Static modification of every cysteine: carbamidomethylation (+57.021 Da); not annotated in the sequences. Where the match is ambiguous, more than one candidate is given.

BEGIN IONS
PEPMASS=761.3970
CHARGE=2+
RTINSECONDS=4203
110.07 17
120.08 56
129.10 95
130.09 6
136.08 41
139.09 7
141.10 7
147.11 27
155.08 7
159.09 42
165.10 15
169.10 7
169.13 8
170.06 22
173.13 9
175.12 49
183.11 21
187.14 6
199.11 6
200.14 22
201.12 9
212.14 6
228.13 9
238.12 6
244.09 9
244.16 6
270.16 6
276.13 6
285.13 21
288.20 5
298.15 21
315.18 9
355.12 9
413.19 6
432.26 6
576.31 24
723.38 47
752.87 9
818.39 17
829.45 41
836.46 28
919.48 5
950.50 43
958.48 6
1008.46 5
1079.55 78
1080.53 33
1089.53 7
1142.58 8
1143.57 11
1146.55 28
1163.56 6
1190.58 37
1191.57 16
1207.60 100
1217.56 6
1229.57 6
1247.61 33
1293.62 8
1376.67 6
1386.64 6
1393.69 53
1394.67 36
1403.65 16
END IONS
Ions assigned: 120.08 -> imm. F, 159.09 -> imm. W, 175.12 -> y1, 200.14 -> internal NL-CO, 228.13 -> internal NL, 244.09 -> internal EN, 298.15 -> b2-NH3, 315.18 -> b2, 576.31 -> y5, 723.38 -> y6, 836.46 -> y7, 950.50 -> y8, 1079.55 -> y9, 1143.57 -> b9-H2O, 1190.58 -> y10-NH3, 1207.60 -> y10, 1376.67 -> y11-NH3, 1393.69 -> y11
Top candidate: KWQENLFTNSVR [confident, 99%]
Modifications: none | Calculated monoisotopic mass: 1520.7736 Da | Intensity explained: 49% | Bonds covered: 8 of 11 | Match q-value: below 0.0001 | Protein match: RP-S2 (MEDL_49016, A0A8S3TYX1) | Species: Mytilus edulis | Residues the ladder does not order: T8-V11

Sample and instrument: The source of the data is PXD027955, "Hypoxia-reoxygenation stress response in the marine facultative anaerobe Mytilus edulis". Sample source (organism): Mytilus edulis. Sample conditions: material: digestive gland mitochondria; extract: phosphoprotein enrichment; treatment: hypoxia-reoxygenation (10 min anoxia, 15 min reoxygenation). enzyme=trypsin. The peptides were measured on Q Exactive.